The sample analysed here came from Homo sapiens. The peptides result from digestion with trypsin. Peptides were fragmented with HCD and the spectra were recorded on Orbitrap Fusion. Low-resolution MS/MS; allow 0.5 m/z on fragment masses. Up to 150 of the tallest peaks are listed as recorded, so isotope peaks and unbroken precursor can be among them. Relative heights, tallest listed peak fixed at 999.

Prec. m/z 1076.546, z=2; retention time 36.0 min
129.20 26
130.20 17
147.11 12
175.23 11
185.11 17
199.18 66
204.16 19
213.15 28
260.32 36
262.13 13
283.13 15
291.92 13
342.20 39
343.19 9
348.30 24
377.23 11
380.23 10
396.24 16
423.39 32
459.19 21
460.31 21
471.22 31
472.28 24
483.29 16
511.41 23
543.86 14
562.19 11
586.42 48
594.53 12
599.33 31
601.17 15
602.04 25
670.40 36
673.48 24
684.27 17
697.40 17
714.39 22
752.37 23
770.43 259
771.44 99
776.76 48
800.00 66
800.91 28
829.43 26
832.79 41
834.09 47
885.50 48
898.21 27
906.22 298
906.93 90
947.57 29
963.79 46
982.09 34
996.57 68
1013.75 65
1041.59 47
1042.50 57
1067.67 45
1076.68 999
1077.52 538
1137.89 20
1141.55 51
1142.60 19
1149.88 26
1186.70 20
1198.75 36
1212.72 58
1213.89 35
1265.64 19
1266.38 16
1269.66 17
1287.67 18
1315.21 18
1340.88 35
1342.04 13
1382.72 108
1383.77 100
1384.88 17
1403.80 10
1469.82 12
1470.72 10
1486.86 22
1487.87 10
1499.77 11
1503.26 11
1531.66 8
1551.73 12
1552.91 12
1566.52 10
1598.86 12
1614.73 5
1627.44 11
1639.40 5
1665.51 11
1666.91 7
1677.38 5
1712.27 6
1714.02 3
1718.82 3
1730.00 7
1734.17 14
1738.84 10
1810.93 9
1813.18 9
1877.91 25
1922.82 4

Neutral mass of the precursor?
By the relation M = (m/z − 1.00728) × 2, M is 2151.077 Da.

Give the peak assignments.
129.20	y_1-H2O+
147.11	y_1+
199.18	a_2+
260.32	y_2+
342.20	b_3+
423.39	y_3+
586.42	y_4+
673.48	y_5+
752.37	y_6-H2O+
770.43	y_6+
771.44	y_6+ isotope
800.00	y_13++
885.50	y_7+
906.22	y_15++
963.79	y_16++
996.57	y_8-NH3+
1067.67	p-H2O++
1141.55	y_9+
1142.60	y_9+ isotope
1212.72	y_10+
1213.89	y_10+ isotope
1340.88	y_11+
1342.04	y_11+ isotope
1382.72	b_12+
1383.77	b_12+ isotope
1469.82	y_12+
1470.72	y_12+ isotope
1598.86	y_13+
1730.00	b_15+
1810.93	y_15+

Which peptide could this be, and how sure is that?
IIDPDEEKAKQDPSYYLK
Chance of being right: 99%

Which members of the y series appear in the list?
y1, y2, y3, y4, y5, y6, y7, y9, y10, y11, y12, y13, y15 and y16.

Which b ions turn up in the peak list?
b3, b12 and b15.

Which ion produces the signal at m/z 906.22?
The peak at m/z 906.22 is assigned to y_15++, which represents the last 15 residues (PDEEKAKQDPSYYLK), charge 2+.

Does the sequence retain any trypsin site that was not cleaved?
2 missed, following K8 and K10.